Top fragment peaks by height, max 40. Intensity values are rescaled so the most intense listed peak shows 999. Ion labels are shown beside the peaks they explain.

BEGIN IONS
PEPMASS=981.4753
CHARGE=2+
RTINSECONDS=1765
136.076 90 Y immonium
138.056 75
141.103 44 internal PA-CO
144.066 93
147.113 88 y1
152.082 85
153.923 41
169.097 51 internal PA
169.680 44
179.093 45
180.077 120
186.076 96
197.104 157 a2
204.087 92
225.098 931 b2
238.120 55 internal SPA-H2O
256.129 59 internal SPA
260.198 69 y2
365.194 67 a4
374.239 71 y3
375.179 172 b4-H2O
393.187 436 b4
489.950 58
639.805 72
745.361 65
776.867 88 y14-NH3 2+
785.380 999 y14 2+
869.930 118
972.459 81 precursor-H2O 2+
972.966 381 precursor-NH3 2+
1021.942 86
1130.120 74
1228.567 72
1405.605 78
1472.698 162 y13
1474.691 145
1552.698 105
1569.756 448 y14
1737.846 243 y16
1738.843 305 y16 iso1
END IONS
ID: HSPAPPFTTSNSSYNNIK
Estimated probability: 90%
Not ruled out: -
Modified residues: none
Precursor neutral mass: 1960.936 Da

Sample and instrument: Digested with trypsin. Fragmentation was done with HCD.